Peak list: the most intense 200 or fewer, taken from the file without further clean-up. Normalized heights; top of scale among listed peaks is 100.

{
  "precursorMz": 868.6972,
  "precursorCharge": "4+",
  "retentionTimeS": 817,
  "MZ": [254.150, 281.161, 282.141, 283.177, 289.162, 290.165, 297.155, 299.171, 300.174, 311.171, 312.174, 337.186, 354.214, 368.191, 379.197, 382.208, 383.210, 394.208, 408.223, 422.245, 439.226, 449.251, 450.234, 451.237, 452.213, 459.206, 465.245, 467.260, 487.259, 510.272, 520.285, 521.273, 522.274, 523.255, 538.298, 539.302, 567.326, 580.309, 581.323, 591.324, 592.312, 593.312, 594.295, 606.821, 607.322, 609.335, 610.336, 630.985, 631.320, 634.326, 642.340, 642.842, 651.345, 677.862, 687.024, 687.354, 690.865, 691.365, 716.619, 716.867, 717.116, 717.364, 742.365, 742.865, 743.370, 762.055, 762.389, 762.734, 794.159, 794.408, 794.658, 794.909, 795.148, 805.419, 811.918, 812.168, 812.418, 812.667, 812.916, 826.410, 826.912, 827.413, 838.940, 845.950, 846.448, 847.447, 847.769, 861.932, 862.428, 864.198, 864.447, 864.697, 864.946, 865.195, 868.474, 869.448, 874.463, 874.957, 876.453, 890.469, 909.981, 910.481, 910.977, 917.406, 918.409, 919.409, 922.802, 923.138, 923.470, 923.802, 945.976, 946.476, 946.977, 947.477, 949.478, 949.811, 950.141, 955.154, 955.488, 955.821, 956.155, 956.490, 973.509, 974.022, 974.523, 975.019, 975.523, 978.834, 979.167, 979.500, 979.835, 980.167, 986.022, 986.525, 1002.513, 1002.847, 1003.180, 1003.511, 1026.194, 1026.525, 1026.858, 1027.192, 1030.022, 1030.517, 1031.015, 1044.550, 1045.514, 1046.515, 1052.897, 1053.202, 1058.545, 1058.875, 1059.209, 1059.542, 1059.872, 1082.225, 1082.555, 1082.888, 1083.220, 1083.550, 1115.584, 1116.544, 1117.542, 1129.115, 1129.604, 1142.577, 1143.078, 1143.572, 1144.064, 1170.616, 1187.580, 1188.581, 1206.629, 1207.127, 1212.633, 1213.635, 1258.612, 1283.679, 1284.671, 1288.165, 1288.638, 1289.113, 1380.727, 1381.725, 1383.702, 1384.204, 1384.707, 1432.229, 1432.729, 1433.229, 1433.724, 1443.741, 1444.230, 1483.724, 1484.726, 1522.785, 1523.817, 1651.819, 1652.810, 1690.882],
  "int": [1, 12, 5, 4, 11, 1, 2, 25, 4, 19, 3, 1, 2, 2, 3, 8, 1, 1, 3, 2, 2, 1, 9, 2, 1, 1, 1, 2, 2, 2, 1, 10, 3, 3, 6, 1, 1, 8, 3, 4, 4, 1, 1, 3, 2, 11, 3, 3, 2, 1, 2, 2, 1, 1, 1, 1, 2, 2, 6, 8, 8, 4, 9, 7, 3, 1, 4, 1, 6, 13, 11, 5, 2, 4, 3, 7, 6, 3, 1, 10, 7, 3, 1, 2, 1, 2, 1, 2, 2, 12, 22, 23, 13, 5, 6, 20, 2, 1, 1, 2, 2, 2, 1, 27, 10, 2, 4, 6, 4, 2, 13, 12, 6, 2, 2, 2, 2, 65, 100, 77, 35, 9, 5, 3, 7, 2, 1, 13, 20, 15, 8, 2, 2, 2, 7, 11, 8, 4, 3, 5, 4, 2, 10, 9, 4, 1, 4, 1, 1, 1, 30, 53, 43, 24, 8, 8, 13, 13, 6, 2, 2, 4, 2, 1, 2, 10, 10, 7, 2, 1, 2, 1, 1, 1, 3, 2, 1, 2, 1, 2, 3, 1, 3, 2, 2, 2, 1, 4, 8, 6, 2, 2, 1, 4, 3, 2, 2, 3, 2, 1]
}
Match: QVAPAAAPPEQKPQPAPAAPAPQAAAKPASSGGGDNR - 0.99
Monoisotopic mass: 3470.7655 Da | Precursor mass error: -1.7 ppm | Share of listed intensity explained: 85% | Bond coverage: 21 of 36 | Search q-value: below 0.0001 | Source protein: Acetyltransferase component of pyruvate dehydrogenase complex (pdhC, Q1D8Y6) | Protein positions: 88-124 | Residues whose order the peaks leave open: Q1-V2, P9-E10, P13-Q14, P15-A16, P17-A18, P20-A21, P22-Q23, P28-D35, N36-R37
Interpreted peaks: 281.16 b3-H2O, 282.14 b3-NH3, 289.16 y2, 290.17 y2 iso1, 297.16 int. QPA, 299.17 b3, 300.17 b3 iso1, 311.17 int. APAA, 312.17 int. APAA iso1, 337.19 int. AAPP, 354.21 int. QKP, 368.19 int. APQA, 379.20 b4-NH3, 394.21 int. PQPA, 408.22 int. PAAAP, 449.25 b5-H2O, 450.23 b5-NH3, 451.24 b5-NH3 iso1, 452.21 int. PPEQ, 459.21 y10²⁺, 465.25 int. PAPQA, 467.26 b5, 520.29 b6-H2O, 521.27 b6-NH3, 522.27 b6-NH3 iso1, 523.26 y11²⁺, 538.30 b6, 539.30 b6 iso1, 567.33 int. PQAAAK, 580.31 int. PPEQK, 591.32 b7-H2O, 592.31 b7-NH3, 593.31 b7-NH3 iso1, 594.30 y13²⁺, 609.34 b7, 610.34 b7 iso1, 630.99 y21³⁺, 631.32 y21³⁺ iso1, 687.02 y23³⁺, 687.35 y23³⁺ iso1, 742.37 y16²⁺, 742.87 y16²⁺ iso1, 743.37 y16²⁺ iso2, 762.06 y25³⁺, 794.16 y34⁴⁺, 794.41 y34⁴⁺ iso1, 794.66 y34⁴⁺ iso2, 794.91 y34⁴⁺ iso3, 811.92 y35⁴⁺, 812.17 y35⁴⁺ iso1, 812.42 y35⁴⁺ iso2, 812.67 y35⁴⁺ iso3, 826.41 y18²⁺, 826.91 y18²⁺ iso1, 827.41 y18²⁺ iso2, 847.45 y27³⁺, 861.93 y19²⁺, 862.43 y19²⁺ iso1, 864.20 precursor-H2O⁴⁺, 864.45 precursor-NH3⁴⁺, 864.70 precursor-NH3⁴⁺ iso1, 864.95 precursor-NH3⁴⁺ iso2, 865.20 precursor-NH3⁴⁺ iso3, 917.41 y10, 918.41 y10 iso1, 919.41 y10 iso2, 922.80 y29³⁺, 923.14 y29³⁺ iso1, 923.47 y29³⁺ iso2, 923.80 y29³⁺ iso3, 945.98 y21²⁺, 946.48 y21²⁺ iso1, 946.98 y21²⁺ iso2, 947.48 y21²⁺ iso3, 955.15 y30³⁺, 955.49 y30³⁺ iso1, 955.82 y30³⁺ iso2, 956.16 y30³⁺ iso3, 978.83 y31³⁺, 979.17 y31³⁺ iso1, 979.50 y31³⁺ iso2, 979.84 y31³⁺ iso3, 986.02 b21-H2O²⁺, 986.53 b21-H2O²⁺ iso1, 1002.51 y32³⁺, 1002.85 y32³⁺ iso1, 1003.18 y32³⁺ iso2, 1003.51 y32³⁺ iso3, 1026.19 y33³⁺, 1026.53 y33³⁺ iso1, 1026.86 y33³⁺ iso2, 1027.19 y33³⁺ iso3, 1030.02 y23²⁺, 1030.52 y23²⁺ iso1, 1031.02 y23²⁺ iso2, 1045.51 y11, 1046.52 y11 iso1, 1058.55 y34³⁺, 1058.88 y34³⁺ iso1, 1059.21 y34³⁺ iso2, 1059.54 y34³⁺ iso3, 1082.23 y35³⁺, 1082.56 y35³⁺ iso1, 1082.89 y35³⁺ iso2, 1083.22 y35³⁺ iso3, 1116.54 y12, 1117.54 y12 iso1, 1142.58 y25²⁺, 1143.08 y25²⁺ iso1, 1143.57 y25²⁺ iso2, 1144.06 y25²⁺ iso3, 1170.62 b12-H2O, 1187.58 y13, 1188.58 y13 iso1, 1206.63 y26²⁺, 1207.13 y26²⁺ iso1, 1258.61 y14, 1383.70 y29²⁺, 1384.20 y29²⁺ iso1, 1384.71 y29²⁺ iso2, 1432.23 y30²⁺, 1432.73 y30²⁺ iso1, 1433.23 y30²⁺ iso2, 1433.72 y30²⁺ iso3, 1483.72 y16, 1484.73 y16 iso1, 1651.82 y18, 1652.81 y18 iso1

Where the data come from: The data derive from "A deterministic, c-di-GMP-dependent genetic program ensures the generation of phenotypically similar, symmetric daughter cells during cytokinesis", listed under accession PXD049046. organism=Myxococcus xanthus. The study asks how the diguanylate cyclase DmxA is recruited to the cell division site in Myxococcus xanthus and how its cytokinesis-timed c-di-GMP burst yields phenotypically similar daughter cells. Proximity labelling with miniTurbo-tagged baits (DmxA, FtsK) versus an sfGFP-miniTurbo control was used in cephalexin-treated cells to find divisome partners. Conditions of this sample: material: cells; treatment: biotin 100 µM and cephalexin 35 µg/ml; time: 4 h; medium: 1% CTT liquid medium; extract: streptavidin enrichment of biotinylated proteins, on-bead tryptic digest. Protease: trypsin. The instrument in this experiment was Orbitrap Exploris 480; ions were fragmented by HCD.